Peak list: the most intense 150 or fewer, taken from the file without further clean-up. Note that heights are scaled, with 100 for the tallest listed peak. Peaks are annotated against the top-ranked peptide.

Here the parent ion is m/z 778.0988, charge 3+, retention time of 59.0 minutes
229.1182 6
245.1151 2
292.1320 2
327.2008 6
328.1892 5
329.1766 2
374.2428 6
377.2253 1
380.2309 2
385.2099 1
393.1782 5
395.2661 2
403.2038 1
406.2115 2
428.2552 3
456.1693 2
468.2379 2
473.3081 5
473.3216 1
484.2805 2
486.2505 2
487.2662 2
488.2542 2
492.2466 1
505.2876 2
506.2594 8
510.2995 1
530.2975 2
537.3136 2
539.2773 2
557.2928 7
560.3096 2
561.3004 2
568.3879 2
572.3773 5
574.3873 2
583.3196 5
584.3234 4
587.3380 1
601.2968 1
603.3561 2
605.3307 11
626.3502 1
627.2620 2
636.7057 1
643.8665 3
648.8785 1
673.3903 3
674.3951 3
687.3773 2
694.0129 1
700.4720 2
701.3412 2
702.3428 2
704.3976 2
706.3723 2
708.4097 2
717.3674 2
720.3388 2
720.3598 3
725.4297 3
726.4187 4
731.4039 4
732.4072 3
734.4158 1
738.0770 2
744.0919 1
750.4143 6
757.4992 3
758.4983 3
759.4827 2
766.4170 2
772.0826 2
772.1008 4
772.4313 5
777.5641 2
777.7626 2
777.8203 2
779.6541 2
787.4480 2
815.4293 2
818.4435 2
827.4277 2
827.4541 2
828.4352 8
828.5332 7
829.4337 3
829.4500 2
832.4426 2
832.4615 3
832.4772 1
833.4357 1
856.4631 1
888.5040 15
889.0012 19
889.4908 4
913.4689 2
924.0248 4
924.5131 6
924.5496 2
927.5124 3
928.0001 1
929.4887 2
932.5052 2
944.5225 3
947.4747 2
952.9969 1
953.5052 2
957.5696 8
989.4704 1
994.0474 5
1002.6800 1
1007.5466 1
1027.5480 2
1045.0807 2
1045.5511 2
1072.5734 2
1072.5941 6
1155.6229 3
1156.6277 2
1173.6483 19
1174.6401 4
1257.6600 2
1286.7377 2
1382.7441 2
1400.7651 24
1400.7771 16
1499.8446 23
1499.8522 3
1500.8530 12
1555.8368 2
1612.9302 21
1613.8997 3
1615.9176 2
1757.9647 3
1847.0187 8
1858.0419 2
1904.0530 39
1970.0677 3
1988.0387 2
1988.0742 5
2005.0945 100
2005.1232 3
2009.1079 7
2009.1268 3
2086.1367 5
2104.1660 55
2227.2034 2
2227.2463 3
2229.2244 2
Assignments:
ion	m/z
y_3 +LNK	374.2428
y_4 +V	473.3081
y_5 +V	572.3773
y_6 +K	700.4720
y_7 +G	757.4992
y_8 +A	828.5332
y_9 +E	957.5696
y_10 +D	1072.5941
y_11 +T	1173.6483
y_11^2	587.3380
y_12 +I	1286.7377
y_12^2	643.8665
y_13 +N	1400.7771
y_14 +V	1499.8446
y_14^2	750.4143
y_15 +L	1612.9302
y_16^2 +Y	888.5040
y_17 +A	1847.0187
y_17^2	924.0248
y_18 +G	1904.0530
y_19 +T	2005.0945
y_20 +V	2104.1660
b_2 +N(deam)L	229.1182
b_3 +V	328.1892
b_5 +TG	486.2505
b_6 +A	557.2928
b_7 +Y	720.3598
b_8 +L	833.4357
b_9 +V	932.5052
y_11-H2O	1155.6229
y_13-H2O	1382.7441
y_16-H2O	1757.9647
y_19-NH3	1988.0742
y_19-H2O^2	994.0474
y_20-H2O	2086.1367
b_5-H2O	468.2379
b_6-H2O	539.2773
b_8-H2O	815.4293
b_20-H2O^2	1027.5480
p-H2O^3	772.1008
GAY internal	292.1320
LVN internal	327.2008
TGAY internal	393.1782
p-H2O^3 M+1	772.4313
y_16^2 M+1	889.0012
y_11-H2O M+1	1156.6277
y_14 M+1	1500.8530
Putative IDs:
  N(deam)LVTGAYLVNITDEAGKVVLNK [high]
Precursor mass error: +2.6 ppm
Matched intensity: 63%
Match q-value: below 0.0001
Source protein: T9SS C-terminal target domain-containing protein (D1632_00030, A0A3M7LGI3)
Residues: 361-382
Species: Chryseobacterium nematophagum
Observed mass: 2331.275 Da
Order not shown by the fragments: N1-L2, L20-K22

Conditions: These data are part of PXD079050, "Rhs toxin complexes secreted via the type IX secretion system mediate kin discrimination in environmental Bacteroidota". The sample was sourced from Chryseobacterium nematophagum. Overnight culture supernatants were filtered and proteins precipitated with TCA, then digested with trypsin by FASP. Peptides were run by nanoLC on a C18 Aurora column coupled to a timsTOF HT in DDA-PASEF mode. Sample details: material: culture supernatant (secreted proteins); genotype: wild type; time: overnight culture; extract: TCA precipitation. The proteins had been digested by trypsin. Spectra from timsTOF HT.